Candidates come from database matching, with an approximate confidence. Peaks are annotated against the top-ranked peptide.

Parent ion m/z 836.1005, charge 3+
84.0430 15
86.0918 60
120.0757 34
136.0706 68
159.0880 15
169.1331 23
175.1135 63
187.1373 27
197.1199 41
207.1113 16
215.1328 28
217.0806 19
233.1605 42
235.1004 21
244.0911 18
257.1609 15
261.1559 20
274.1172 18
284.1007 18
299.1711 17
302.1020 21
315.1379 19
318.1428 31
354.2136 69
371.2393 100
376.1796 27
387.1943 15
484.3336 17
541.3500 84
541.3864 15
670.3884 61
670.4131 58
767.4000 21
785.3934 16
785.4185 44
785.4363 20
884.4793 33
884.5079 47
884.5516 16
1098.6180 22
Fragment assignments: [(371.24, "y3 +PVR"), (484.33, "y4 +I"), (541.35, "y5 +G"), (670.39, "y6 +E"), (785.42, "y7 +D"), (884.48, "y8 +V"), (1098.62, "y10 +TL"), (261.16, "b2 +LF"), (376.18, "b3 +D"), (257.16, "y2-17"), (354.21, "y3-17"), (767.40, "y7-18"), (233.16, "a2"), (244.09, "int. EN"), (299.17, "int. NLA"), (84.04, "immonium E-18")]
Best hit: LFDWGGAENLAYATLVDEGIPVR (very likely, 90%)
Mods: none | Formula: C115H172N28O35 | Precursor error: +10.2 ppm | Bond coverage: 9 of 22

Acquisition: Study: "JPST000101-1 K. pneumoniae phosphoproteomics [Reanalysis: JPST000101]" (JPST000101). The biological material was derived from Klebsiella pneumoniae. The sample: extract: phosphopeptide enrichment. The digesting enzyme was trypsin. Mass spectrometer: TripleTOF 5600.